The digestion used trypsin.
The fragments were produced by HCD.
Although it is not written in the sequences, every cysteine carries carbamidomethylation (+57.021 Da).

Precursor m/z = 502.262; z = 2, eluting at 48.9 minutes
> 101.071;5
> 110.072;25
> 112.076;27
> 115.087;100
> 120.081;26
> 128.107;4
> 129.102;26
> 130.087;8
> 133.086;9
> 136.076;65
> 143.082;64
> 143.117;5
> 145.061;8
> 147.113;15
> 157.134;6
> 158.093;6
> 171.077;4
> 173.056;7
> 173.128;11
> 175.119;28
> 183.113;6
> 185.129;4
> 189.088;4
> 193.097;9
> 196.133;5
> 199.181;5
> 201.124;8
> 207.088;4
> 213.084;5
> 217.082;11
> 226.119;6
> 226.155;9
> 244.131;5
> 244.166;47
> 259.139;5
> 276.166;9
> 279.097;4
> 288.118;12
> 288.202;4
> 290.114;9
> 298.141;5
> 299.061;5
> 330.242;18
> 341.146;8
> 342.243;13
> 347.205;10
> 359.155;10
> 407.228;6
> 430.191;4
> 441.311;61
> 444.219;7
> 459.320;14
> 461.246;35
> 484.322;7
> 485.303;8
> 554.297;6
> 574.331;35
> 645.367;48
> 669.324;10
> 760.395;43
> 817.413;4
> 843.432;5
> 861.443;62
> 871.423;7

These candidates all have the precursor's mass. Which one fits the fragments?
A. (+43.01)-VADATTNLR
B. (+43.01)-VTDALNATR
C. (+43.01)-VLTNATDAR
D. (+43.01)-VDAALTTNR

Option B: (+43.01)-VTDALNATR. A count of matched b and y ions gives 4 for A, 12 for B, 3 for C and 3 for D.

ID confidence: near certain, 99%
Marked peaks:
115.087 a1
143.082 b1
157.134 internal-AL-CO
158.093 y1-NH3
175.119 y1
185.129 internal-AL
189.088 internal-TD-CO
217.082 internal-TD
226.119 b2-H2O
244.131 b2
259.139 y2-NH3
276.166 y2
288.118 internal-TDA
341.146 b3-H2O
347.205 y3
359.155 b3
430.191 b4
444.219 y4-NH3
461.246 y4
574.331 y5
645.367 y6
760.395 y7
843.432 y8-H2O
861.443 y8